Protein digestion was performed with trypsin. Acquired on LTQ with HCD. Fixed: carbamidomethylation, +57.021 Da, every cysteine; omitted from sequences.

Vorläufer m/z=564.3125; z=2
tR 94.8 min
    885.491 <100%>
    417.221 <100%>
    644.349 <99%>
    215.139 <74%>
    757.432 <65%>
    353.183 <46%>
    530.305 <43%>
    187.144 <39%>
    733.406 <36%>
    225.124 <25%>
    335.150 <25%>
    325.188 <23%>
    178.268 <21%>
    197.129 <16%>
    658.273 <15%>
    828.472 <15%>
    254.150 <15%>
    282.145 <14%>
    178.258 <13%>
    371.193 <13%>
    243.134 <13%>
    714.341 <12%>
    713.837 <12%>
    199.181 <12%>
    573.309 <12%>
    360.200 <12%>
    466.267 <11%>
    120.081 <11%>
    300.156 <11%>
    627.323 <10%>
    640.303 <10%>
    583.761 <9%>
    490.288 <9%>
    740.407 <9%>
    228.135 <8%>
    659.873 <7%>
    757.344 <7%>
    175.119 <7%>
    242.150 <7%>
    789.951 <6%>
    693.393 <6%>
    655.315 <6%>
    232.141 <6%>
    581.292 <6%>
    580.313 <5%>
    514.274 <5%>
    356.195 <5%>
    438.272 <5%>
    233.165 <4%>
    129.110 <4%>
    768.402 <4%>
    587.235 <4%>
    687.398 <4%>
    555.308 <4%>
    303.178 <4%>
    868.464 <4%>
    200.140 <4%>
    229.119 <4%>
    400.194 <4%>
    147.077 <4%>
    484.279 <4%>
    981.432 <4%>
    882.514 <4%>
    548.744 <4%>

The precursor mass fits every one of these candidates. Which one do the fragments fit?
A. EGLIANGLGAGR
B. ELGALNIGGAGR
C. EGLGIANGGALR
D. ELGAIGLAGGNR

Answer: B
Matches (b and y ions) = 9 for A, 14 for B, 3 for C and 9 for D.

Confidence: near certain, 99%
Peak identities: y1 at 175.119; y2 at 232.141; y3 at 303.178; y4 at 360.200; y5 at 417.221; y6 at 530.305; y7 at 644.349; y8 at 757.432; y9 at 828.472; y10 at 885.491; b2 at 243.134; b3 at 300.156; b4 at 371.193; b5 at 484.279; y5-NH3 at 400.194; y7-NH3 at 627.323; y8-NH3 at 740.407; y10-NH3 at 868.464; b2-H2O at 225.124; b3-H2O at 282.145; b4-H2O at 353.183; b5-H2O at 466.267; b6-H2O at 580.313; b6-NH3 at 581.292; b7-H2O at 693.393; a2 at 215.139; p-H2O^2+ at 555.308; LN-CO internal at 200.140; LN internal at 228.135; LGA internal at 242.150; GALN internal at 356.195